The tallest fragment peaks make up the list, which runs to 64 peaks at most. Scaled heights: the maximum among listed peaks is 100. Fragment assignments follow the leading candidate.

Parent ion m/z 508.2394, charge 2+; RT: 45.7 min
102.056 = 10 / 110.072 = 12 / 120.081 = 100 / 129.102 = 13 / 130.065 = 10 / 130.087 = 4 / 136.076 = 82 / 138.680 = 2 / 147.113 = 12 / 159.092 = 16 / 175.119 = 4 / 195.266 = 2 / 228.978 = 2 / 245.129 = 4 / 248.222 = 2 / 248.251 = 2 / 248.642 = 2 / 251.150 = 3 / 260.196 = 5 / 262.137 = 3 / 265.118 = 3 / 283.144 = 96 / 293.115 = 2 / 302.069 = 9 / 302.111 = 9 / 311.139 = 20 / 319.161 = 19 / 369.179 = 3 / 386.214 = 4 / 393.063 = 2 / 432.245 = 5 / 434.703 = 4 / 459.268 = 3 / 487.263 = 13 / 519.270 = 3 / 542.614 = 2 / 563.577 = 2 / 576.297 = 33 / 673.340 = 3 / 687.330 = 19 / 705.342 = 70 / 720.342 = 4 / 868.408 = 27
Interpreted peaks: y_1 +K = 147.113, y_2 +D = 262.137, y_3 +G = 319.161, y_4 +L = 432.245, y_5 +S = 519.270, y_6 +G = 576.297, y_7 +E = 705.342, y_8 +Y = 868.408, y_8 2+ = 434.703, b_2 +FY = 311.139, y_1-H2O = 129.102, y_1-NH3 = 130.087, y_7-H2O = 687.330, a_2 = 283.144, int(YE-CO) = 265.118, int(YE) = 293.115, imm. E = 102.056, imm. F = 120.081, imm. Y = 136.076
Interpretation: FYEGSLGDK
Estimated probability: 0.99
Lower-ranked matches: none
Modifications: none
Elemental formula: C46H66N10O16
Calculated monoisotopic mass: 1014.4658 Da
Intensity explained: 81%
Bonds covered: 8 of 8
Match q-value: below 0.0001

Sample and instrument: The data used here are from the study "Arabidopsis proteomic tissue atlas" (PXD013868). The origin of the sample is Arabidopsis thaliana. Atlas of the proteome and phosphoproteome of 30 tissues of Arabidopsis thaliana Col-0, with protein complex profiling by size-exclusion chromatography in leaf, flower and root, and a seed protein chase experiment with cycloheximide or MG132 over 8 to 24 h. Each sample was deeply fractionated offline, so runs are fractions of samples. Experimental condition: strain: Columbia-0; genotype: wild type. The digestion used trypsin. Instrument and fragmentation method: Q Exactive HF, HCD.